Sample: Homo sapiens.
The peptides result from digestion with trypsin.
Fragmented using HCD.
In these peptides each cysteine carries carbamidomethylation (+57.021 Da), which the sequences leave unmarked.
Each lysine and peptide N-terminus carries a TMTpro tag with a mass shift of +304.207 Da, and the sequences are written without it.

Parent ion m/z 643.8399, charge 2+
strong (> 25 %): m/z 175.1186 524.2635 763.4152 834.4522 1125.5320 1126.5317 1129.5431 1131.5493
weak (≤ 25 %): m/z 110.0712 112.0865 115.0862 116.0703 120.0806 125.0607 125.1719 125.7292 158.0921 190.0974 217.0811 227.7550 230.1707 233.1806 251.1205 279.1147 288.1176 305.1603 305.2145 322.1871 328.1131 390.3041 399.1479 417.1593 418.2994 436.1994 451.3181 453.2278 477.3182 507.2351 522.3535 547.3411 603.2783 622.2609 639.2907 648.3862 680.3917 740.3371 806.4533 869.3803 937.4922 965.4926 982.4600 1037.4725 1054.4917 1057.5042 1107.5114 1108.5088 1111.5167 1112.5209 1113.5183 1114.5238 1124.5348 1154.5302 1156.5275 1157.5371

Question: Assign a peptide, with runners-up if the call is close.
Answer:
1) LETDAMFR [99%]

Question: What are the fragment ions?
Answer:
ion	m/z
y1	175.1186
y2	322.1871
y3	453.2278
y4	524.2635
y5	639.2907
y6	740.3371
y7	869.3803
b1	418.2994
b2	547.3411
b3	648.3862
b4	763.4152
b5	834.4522
b6	965.4926
y1-NH3	158.0921
y2-NH3	305.1603
y3-NH3	436.1994
y4-NH3	507.2351
y5-NH3	622.2609
a1	390.3041
a5	806.4533
a6	937.4922
int. TD	217.0811
int. MF-CO	251.1205
int. MF	279.1147
int. TDA	288.1176
int. ETDA	417.1593
imm R-NH3	112.0865
imm F	120.0806
intact tag	305.2145

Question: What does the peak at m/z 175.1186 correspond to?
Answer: The annotation at m/z 175.1186 is y1, which stands for the last residue (R), charge 1+.

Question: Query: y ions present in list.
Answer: y1, y2, y3, y4, y5, y6 and y7.